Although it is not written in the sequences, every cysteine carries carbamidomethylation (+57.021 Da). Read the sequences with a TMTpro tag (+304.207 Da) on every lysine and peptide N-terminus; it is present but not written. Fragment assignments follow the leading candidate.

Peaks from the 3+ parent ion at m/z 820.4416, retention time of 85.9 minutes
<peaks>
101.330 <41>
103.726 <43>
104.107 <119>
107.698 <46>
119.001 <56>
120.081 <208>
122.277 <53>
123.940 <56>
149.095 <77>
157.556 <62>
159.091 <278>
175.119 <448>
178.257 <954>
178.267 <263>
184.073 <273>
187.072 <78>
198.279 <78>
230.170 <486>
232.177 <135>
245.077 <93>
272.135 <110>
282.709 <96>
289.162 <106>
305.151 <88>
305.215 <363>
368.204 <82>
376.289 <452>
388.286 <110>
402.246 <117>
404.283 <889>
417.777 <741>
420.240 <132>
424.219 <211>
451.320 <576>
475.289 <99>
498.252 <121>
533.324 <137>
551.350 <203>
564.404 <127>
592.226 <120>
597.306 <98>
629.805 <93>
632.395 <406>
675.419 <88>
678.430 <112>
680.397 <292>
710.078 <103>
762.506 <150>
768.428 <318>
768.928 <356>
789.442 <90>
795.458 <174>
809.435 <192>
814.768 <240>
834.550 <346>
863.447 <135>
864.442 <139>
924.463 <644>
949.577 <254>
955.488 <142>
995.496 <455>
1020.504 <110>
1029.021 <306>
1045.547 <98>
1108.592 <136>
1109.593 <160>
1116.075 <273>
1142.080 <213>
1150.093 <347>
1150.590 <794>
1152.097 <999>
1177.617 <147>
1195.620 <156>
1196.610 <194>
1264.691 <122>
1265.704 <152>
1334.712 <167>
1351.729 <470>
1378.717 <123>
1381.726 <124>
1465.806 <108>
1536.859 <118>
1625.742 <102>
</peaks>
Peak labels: y1 = 175.119, y2 = 289.162, y3 = 402.246, y4 = 834.550, y4²⁺ = 417.777, y5 = 949.577, y5²⁺ = 475.289, y7 = 1264.691, y8 = 1351.729, y10²⁺ = 768.428, b1 = 404.283, b2 = 551.350, b3 = 680.397, b4 = 809.435, b5 = 924.463, b6 = 995.496, b7 = 1108.592, b8 = 1195.620, b11 = 1625.742, y2-NH3 = 272.135, y8-NH3 = 1334.712, b8-H2O = 1177.617, a1 = 376.289, parent-NH3³⁺ = 814.768, DA internal = 187.072, ED internal = 245.077, immonium F = 120.081, immonium W = 159.091, whole tag = 305.215, y10²⁺ 13C = 768.928, b7 13C = 1109.593, y7 13C = 1265.704
Interpretation: VFEEDALSWEDKLNR
Assignment confidence: 0.99
Precursor error: +1.6 ppm
Share of listed intensity explained: 47%
Taxon: Mus musculus
Residues whose order the peaks leave open: W9-E10

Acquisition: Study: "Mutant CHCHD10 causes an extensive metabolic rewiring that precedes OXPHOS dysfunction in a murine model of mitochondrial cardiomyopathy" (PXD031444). The sample derives from Mus musculus. The sample: material: heart. Proteolytic enzyme: trypsin. These are HCD spectra acquired on Orbitrap Fusion Lumos.